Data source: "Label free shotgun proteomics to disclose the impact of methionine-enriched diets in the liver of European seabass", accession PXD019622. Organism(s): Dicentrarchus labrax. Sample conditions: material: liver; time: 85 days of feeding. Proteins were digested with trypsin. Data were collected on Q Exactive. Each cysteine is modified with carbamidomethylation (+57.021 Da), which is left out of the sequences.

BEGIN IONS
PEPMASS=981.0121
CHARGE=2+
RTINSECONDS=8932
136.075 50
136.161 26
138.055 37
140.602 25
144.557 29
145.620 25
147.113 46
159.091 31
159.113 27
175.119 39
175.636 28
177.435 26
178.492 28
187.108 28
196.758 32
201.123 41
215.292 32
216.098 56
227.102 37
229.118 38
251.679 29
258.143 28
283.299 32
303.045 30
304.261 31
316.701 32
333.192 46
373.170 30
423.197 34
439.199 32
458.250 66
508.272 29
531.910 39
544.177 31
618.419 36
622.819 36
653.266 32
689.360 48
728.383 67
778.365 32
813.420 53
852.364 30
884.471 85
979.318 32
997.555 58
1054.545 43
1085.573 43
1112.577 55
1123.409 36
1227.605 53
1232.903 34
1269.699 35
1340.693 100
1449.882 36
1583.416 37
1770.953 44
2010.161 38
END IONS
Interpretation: SVFSSILDDLGVAQAPWR
Probability: 99%
Chemical formula: C89H137N23O27 | Explained intensity: 27% | Cleavages seen: 9 of 17 | From protein: Carbamoyl-phosphate synthase [ammonia], mitochondrial (cps1, A0A8C4GJF9) | Protein positions: 1115-1132 | Taxon: Dicentrarchus labrax | Measured neutral mass: 1960.010 Da | Order not fixed by the main ion series: S1-V2, F3-I6, G11-V12, A13-A15, P16-W17
Assigned peaks: y12 1340.693, y8 884.471, y6 728.383, y3 458.250, y9 997.555, y10 1112.577, y11 1227.605, y1 175.119, immonium W 159.091, b2 187.108, a2 159.113